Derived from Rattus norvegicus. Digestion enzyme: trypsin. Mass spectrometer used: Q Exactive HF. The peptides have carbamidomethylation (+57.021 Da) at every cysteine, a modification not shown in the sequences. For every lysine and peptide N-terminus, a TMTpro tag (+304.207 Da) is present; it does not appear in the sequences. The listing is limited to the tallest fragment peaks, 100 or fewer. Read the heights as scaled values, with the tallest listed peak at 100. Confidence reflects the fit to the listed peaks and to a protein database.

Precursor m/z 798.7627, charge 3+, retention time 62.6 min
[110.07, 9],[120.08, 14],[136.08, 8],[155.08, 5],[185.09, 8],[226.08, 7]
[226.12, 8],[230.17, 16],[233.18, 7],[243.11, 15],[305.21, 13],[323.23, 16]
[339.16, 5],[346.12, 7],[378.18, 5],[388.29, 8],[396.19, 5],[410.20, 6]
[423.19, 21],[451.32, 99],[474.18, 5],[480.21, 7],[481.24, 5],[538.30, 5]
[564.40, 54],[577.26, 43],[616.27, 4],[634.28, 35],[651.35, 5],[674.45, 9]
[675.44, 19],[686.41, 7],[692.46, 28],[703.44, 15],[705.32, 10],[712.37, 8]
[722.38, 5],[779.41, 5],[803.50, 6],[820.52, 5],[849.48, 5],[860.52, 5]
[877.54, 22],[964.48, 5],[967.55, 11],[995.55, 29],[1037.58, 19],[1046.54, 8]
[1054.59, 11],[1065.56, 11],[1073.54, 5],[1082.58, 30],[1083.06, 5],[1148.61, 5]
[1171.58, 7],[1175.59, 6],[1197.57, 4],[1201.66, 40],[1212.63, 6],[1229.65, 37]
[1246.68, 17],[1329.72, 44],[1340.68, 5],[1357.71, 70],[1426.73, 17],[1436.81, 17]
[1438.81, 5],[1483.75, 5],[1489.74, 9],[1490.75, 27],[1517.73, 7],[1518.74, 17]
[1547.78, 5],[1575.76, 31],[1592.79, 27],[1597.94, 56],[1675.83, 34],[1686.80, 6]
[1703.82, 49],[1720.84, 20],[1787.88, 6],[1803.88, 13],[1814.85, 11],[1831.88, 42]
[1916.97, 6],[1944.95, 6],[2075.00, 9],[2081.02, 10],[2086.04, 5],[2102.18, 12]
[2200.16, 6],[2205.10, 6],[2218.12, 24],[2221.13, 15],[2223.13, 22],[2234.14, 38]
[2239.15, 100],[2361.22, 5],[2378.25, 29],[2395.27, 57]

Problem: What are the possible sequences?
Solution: RLEYESFQCGQQIK
Est. probability: 99%

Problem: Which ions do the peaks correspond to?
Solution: 120.08 -> imm(F); 136.08 -> imm(Y); 305.21 -> tag ion; 346.12 -> QCG internal; 451.32 -> y(1); 474.18 -> QCGQ internal; 564.40 -> y(2); 674.45 -> y(3)-H2O; 686.41 -> b(3)-NH3; 692.46 -> y(3); 703.44 -> b(3); 803.50 -> y(4)-NH3; 820.52 -> y(4); 849.48 -> b(4)-NH3; 860.52 -> y(5)-NH3; 877.54 -> y(5); 967.55 -> a(5); 995.55 -> b(5); 1037.58 -> y(6); 1054.59 -> a(6); 1065.56 -> b(6)-NH3; 1082.58 -> b(6); 1148.61 -> y(7)-NH3; 1201.66 -> a(7); 1212.63 -> b(7)-NH3; 1229.65 -> b(7); 1329.72 -> a(8); 1340.68 -> b(8)-NH3; 1357.71 -> b(8); 1489.74 -> a(9); 1517.73 -> b(9)